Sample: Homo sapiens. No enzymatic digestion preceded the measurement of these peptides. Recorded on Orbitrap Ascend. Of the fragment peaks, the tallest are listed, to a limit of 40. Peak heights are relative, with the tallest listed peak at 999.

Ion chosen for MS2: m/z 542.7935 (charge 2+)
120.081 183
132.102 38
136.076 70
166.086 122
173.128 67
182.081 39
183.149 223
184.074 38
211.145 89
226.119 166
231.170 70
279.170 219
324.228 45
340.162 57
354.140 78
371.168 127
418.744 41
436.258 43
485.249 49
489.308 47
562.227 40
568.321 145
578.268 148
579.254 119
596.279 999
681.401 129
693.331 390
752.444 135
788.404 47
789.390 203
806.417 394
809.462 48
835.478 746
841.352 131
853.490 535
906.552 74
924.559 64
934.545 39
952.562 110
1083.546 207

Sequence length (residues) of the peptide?
Peptide length = 9 residues.

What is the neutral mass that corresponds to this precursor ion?
The neutral mass is 1083.572 Da, from (m/z − 1.00728) × 2.

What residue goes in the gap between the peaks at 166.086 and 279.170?
A gap of 113.084 fits leucine or isoleucine (L/I), residue mass 113.084.

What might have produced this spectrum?
1) QQNPQPLIF - almost certain, 99%

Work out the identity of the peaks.
120.08: immonium F; 166.09: y1; 183.15: internal PL-CO; 211.15: internal PL; 226.12: internal PQ; 279.17: y2; 324.23: internal PLI; 340.16: internal QNP; 354.14: b3-NH3; 371.17: b3; 436.26: internal PQPL; 489.31: y4; 578.27: b5-H2O; 579.25: b5-NH3; 596.28: b5; 693.33: b6; 788.40: b7-H2O; 789.39: b7-NH3; 806.42: b7

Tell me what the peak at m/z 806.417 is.
It is b7 at m/z 806.417: the first 7 residues (QQNPQPL), charge 1+.

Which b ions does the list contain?
b3, b5, b6 and b7.